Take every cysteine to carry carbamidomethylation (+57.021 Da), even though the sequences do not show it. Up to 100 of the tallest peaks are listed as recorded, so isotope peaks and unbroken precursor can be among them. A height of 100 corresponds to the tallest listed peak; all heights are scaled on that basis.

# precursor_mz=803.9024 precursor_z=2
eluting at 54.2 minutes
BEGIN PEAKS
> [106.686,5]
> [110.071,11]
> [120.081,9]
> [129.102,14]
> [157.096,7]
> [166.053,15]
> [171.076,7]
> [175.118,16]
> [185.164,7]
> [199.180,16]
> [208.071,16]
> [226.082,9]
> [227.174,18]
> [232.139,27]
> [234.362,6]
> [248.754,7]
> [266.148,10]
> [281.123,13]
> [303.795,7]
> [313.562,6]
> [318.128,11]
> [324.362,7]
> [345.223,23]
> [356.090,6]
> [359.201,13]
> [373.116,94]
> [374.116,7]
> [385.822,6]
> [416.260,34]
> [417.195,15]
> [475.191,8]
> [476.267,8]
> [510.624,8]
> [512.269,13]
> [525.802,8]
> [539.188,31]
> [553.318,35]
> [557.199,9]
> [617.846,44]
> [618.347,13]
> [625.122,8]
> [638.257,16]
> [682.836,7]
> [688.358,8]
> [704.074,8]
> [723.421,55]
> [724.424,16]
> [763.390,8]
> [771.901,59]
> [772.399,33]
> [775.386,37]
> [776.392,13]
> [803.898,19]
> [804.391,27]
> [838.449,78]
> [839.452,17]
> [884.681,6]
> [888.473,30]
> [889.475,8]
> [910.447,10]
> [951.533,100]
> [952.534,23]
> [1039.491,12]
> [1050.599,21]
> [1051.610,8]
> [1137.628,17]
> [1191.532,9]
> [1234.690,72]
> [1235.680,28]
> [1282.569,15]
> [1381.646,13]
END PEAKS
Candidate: [-17.0265]-QNM[+15.9949]PSVIDGIHALGR
How sure: 0.99
Formula: C68H111N21O22S
Cleavages seen: 12 of 14
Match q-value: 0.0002
Protein: Transgelin-3-like (LOC116290246, A0A6P8H9H3)
Assigned peaks: 175.12 y1 | 232.14 y2 | 345.22 y3 | 416.26 y4 | 553.32 y5 | 723.42 y7 | 838.45 y8 | 951.53 y9 | 476.27 y9(2+) | 1050.60 y10 | 525.80 y10(2+) | 1137.63 y11 | 1234.69 y12 | 617.85 y12(2+) | 226.08 b2 | 373.12 b3 | 557.20 b5 | 1191.53 b11 | 208.07 b2-H2O | 356.09 b3-NH3 | 539.19 b5-H2O | 638.26 b6-H2O | 771.90 precursor-CH4SO(2+) | 803.90 precursor(2+) | 512.27 internal PSVID | 110.07 imm H | 374.12 b3 13C | 618.35 y12(2+) 13C | 724.42 y7 13C | 772.40 precursor-CH4SO(2+) 13C | 839.45 y8 13C | 952.53 y9 13C | 1051.61 y10 13C

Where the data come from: The material is from Actinia fragacea. Recorded for this sample: extract: SDT buffer protein extract, trypsin digest. Protease used: trypsin. Source instrument: Q Exactive HF.